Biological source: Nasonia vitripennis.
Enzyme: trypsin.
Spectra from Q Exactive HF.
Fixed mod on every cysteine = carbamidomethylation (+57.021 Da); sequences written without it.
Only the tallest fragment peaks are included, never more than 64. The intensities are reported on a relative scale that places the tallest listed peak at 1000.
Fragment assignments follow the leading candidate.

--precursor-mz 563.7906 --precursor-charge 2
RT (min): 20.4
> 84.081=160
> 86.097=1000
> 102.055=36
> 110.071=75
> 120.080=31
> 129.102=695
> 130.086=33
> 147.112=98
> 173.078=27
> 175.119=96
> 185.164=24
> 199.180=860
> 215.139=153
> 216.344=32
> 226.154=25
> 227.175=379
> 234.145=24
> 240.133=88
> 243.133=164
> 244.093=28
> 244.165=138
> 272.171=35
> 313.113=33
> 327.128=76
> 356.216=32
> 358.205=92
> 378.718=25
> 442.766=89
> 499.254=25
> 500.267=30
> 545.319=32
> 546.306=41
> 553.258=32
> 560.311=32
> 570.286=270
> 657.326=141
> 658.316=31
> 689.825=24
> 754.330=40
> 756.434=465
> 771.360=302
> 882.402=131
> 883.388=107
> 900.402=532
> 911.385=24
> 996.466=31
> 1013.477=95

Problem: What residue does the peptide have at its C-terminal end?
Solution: Lysine (K).

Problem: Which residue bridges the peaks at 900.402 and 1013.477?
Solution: For a gap of 113.075, the match is leucine or isoleucine (L/I), with residue mass 113.084.

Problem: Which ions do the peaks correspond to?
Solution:
147.112 y1
244.165 y2
358.205 y3
570.286 y5
771.360 y7
900.402 y8
1013.477 y9
227.175 b2
356.216 b3
129.102 y1-H2O
130.086 y1-NH3
226.154 y2-H2O
553.258 y5-NH3
754.330 y7-NH3
996.466 y9-NH3
199.180 a2
215.139 int LE-CO
243.133 int LE
244.093 int EN
327.128 int PDN
84.081 K-NH3 immonium
86.097 L/I immonium
102.055 E immonium

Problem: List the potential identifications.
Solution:
* ILENSPDNPK | confident, 99%

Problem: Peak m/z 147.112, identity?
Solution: For m/z 147.112, the assignment is y1: the last residue (K), charge 1+.

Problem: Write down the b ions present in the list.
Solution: b2 and b3.